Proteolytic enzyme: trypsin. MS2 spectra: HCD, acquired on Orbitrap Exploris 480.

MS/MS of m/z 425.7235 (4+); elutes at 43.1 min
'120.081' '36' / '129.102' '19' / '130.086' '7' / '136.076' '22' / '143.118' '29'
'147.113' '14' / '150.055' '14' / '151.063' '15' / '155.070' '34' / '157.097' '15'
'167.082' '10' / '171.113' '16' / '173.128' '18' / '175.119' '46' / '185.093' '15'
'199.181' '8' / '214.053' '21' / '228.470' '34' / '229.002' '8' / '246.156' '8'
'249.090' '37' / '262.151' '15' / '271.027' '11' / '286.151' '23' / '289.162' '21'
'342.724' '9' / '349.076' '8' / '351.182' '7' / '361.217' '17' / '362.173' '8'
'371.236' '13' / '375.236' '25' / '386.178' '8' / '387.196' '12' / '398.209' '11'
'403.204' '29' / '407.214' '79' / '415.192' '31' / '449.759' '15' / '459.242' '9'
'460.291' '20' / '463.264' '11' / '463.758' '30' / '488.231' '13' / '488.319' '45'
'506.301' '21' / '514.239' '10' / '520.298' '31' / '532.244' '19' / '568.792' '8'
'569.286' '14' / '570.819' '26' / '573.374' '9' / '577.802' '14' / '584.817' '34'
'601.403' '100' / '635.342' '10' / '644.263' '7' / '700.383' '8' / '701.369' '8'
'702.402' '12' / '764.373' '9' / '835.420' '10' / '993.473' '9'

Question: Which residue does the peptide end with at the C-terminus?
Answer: The residue is arginine (R).

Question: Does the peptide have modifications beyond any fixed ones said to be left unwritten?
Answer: Negative.

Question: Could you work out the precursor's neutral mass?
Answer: 1698.865 Da, calculated as (m/z − 1.00728) × 4.

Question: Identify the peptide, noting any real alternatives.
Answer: REELERILEENNR
P(correct): 0.99

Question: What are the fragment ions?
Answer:
y1	175.119
b2	286.151
y2	289.162
y3-NH3	386.178
a3	387.196
b6-H2O 2+	398.209
y3	403.204
b6 2+	407.214
b3	415.192
b7 2+	463.758
y4-H2O	514.239
b8 2+	520.298
y4	532.244
y9-H2O 2+	577.802
b9 2+	584.817
y5-NH3	644.263